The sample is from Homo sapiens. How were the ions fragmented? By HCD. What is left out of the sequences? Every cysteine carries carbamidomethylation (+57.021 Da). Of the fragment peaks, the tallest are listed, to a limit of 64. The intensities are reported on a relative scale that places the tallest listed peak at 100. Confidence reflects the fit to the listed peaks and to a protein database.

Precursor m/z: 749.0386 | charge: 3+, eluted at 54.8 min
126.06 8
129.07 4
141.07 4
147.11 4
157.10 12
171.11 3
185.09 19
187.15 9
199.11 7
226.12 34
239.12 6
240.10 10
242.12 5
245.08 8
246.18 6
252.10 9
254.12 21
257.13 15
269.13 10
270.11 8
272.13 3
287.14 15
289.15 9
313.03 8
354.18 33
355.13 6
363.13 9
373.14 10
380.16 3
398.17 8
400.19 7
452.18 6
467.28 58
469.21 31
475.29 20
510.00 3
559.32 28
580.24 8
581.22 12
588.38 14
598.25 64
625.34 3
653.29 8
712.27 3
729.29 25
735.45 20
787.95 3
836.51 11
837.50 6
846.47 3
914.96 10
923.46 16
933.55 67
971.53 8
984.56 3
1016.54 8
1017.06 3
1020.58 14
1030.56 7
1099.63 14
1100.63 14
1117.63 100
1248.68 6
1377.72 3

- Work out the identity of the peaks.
  1117.63 -> y10 | 933.55 -> y8 | 598.25 -> int. PQQDE | 467.28 -> y8 2+ | 226.12 -> int. QP | 354.18 -> int. QQP | 469.21 -> int. PQQD | 559.32 -> y10 2+ | 729.29 -> int. PQQDEM | 254.12 -> b2-H2O | 475.29 -> y4 | 735.45 -> y6 | 185.09 -> int. PS | 923.46 -> y16 2+ | 257.13 -> int. QQ | 1020.58 -> y9 | 1100.63 -> y10-H2O isotope | 588.38 -> y5 | 1099.63 -> y10-H2O | 157.10 -> int. PS-CO | 373.14 -> int. QDE | 914.96 -> y16-NH3 2+ | 245.08 -> int. DE | 199.11 -> int. PT | 400.19 -> b3 | 1248.68 -> y11 | 355.13 -> int. QDE-H2O | 246.18 -> y2 | 147.11 -> y1 | 1377.72 -> y12 | 171.11 -> int. PT-CO | 272.13 -> b2

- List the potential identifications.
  {"[Acetyl]-TQQPQQDEMPSPTFLTQVK": 0.99}

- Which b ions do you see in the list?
  b2 and b3.